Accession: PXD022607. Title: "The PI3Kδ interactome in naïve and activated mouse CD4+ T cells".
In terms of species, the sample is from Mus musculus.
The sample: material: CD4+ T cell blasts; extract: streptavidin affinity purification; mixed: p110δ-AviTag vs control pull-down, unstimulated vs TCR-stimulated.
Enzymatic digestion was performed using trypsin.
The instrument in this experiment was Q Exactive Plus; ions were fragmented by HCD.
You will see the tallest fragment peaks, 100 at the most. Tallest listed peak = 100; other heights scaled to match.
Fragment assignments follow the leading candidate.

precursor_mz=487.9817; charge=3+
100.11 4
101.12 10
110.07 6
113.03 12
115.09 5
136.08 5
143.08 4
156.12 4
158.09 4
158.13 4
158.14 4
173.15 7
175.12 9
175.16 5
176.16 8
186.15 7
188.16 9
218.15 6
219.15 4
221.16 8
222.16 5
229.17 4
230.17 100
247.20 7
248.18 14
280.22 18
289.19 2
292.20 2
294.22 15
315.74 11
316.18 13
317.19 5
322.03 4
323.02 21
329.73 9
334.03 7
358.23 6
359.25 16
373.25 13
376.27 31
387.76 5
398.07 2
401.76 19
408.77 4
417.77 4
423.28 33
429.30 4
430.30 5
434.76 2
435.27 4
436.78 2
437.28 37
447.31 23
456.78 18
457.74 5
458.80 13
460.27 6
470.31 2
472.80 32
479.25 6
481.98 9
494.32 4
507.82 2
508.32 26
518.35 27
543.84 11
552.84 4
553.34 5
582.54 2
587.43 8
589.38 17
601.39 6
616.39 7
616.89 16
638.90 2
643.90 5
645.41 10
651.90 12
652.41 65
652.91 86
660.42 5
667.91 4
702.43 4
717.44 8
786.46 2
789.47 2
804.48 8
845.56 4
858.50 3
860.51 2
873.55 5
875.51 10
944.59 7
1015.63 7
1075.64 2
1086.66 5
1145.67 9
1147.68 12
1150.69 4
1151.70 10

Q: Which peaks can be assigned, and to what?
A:
m/z 376.27: y(1) +K[TMT6plex]
m/z 447.31: y(2) +A
m/z 518.35: y(3) +A
m/z 589.38: y(4) +A
m/z 717.44: y(5) +Q
m/z 373.25: b(3)^2 +[TMT6plex]-ASK[TMT6plex]
m/z 873.55: b(4) +Q
m/z 437.28: b(4)^2
m/z 944.59: b(5) +A
m/z 472.80: b(5)^2
m/z 1015.63: b(6) +A
m/z 508.32: b(6)^2
m/z 1086.66: b(7) +A
m/z 543.84: b(7)^2
m/z 429.30: y(2)-18
m/z 845.56: a(4)
m/z 481.98: p-18^3
m/z 230.17: intact tag

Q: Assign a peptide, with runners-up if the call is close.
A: [TMT6plex]-ASK[TMT6plex]QAAAK[TMT6plex] (95%)

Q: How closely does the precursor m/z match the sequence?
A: Error in ppm: -3.5 (calculated m/z 487.9834).